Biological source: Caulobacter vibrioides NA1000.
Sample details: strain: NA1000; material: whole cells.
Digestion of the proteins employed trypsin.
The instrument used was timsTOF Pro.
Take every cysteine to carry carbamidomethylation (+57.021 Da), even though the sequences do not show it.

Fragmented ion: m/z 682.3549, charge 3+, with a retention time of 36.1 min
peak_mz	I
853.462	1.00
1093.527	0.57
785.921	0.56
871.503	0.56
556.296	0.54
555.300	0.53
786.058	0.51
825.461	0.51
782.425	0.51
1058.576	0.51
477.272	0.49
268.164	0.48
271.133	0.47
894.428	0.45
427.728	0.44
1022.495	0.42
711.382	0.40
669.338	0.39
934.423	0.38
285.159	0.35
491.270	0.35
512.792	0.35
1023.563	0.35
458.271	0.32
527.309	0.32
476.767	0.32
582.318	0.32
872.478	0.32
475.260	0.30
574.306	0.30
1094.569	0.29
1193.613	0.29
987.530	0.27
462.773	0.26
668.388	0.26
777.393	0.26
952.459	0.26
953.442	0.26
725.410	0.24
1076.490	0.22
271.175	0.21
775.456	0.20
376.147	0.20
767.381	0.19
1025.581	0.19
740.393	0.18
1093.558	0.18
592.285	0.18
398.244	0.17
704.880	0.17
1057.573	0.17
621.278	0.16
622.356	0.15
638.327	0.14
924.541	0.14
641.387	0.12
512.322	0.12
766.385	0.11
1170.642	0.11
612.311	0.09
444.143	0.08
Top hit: RAGAAGALGGAVAAGQEYIEGR
Confidence: 0.90
Competing matches: none found
Elemental formula: C86H141N29O29
Error: -1.0 ppm
Bond coverage: 10 of 21
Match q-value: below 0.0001
Precursor neutral mass: 2044.043 Da
Assignments: 853.462 is b(11), 1093.527 is y(10), 555.300 is b(7), 782.425 is b(10), 894.428 is y(7), 1022.495 is y(9), 934.423 is y(8)-17, 1023.563 is b(13), 476.767 is b(12)^2+, 668.388 is b(8), 777.393 is b(18)-18^2+, 725.410 is b(9), 1076.490 is y(10)-17, 704.880 is b(17)^2+, 766.385 is y(6)